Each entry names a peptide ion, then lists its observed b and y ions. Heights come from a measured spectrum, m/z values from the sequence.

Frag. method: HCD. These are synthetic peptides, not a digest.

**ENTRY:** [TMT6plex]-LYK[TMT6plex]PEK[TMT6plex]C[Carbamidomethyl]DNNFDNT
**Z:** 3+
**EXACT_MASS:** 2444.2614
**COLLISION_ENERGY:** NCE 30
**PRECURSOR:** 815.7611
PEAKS
{120.0655, 45} [y1]
{234.1084, 91} [y2]
{343.2543, 227} [b1]
{349.1354, 45} [y3]
{432.2914, 545} [b3^2]
{506.3176, 136} [b2]
{545.3391, 318} [b5^2]
{723.9680, 91} [b6^2]
{724.2897, 136} [y6]
{861.4968, 999} [b8^2]
{863.5755, 136} [b3]
{918.5182, 182} [b9^2]
{970.4828, 182} [y12^2]
{975.5397, 363} [b10^2]
{1049.0740, 227} [b11^2]
{1052.0145, 227} [y13^2]
{1106.5874, 454} [b12^2]
{1163.6089, 136} [b13^2]
{1356.6051, 136} [y9]
{1582.7006, 136} [y11]

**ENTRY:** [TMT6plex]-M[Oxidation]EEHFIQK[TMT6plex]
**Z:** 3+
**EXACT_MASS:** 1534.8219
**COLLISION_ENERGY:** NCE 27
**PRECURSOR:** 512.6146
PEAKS
{252.6708, 40} [y2^2]
{309.2128, 50} [y3^2]
{376.2757, 240} [y1]
{382.7470, 110} [y4^2]
{386.6785, 919} [b4^2]
{451.2765, 70} [y5^2]
{460.2127, 909} [b5^2]
{504.3343, 999} [y2]
{506.2482, 90} [b2]
{515.7978, 140} [y6^2]
{516.7548, 450} [b6^2]
{580.7840, 130} [b7^2]
{617.4184, 579} [y3]
{635.2908, 100} [b3]
{764.4868, 190} [y4]
{772.3497, 220} [b4]
{919.4181, 20} [b5]

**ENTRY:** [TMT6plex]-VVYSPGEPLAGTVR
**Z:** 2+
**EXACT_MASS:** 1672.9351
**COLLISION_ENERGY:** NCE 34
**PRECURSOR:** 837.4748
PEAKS
{175.1190, 240} [y1]
{274.1874, 40} [y2]
{329.2386, 999} [b1]
{428.3070, 719} [b2]
{432.2565, 60} [y4]
{498.7773, 10} [y10^2]
{503.2936, 50} [y5]
{591.3704, 490} [b3]
{678.4024, 559} [b4]
{713.4304, 629} [y7]
{832.4766, 60} [b6]
{842.4730, 30} [y8]
{899.4945, 70} [y9]
{961.5192, 490} [b7]
{996.5472, 679} [y10]
{1083.5793, 460} [y11]
{1171.6560, 60} [b9]
{1242.6931, 50} [b10]
{1246.6426, 579} [y12]
{1299.7146, 10} [b11]
{1345.7111, 659} [y13]
{1400.7623, 30} [b12]

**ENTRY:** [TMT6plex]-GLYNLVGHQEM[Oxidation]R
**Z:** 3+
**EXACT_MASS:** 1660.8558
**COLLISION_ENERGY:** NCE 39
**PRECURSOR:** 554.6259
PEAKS
{175.1190, 80} [y1]
{287.1917, 40} [b1]
{322.1544, 40} [y2]
{358.6609, 60} [y5^2]
{400.2757, 310} [b2]
{436.7058, 10} [y7^2]
{451.1969, 30} [y3]
{542.3110, 20} [b8^2]
{563.3391, 350} [b3]
{579.2555, 60} [y4]
{606.3403, 20} [b9^2]
{670.8616, 20} [b10^2]
{677.3820, 999} [b4]
{716.3145, 20} [y5]
{773.3359, 130} [y6]
{790.4661, 310} [b5]
{872.4043, 30} [y7]
{889.5345, 50} [b6]
{946.5559, 70} [b7]

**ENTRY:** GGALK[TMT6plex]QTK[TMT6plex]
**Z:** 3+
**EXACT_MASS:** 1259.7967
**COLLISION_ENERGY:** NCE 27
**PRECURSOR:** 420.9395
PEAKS
{186.0873, 390} [b3]
{299.1714, 130} [b4]
{328.7183, 80} [b5^2]
{376.2757, 709} [y1]
{477.3234, 629} [y2]
{481.8236, 999} [y4^2]
{538.3656, 180} [y5^2]
{605.3820, 529} [y3]
{656.4293, 90} [b5]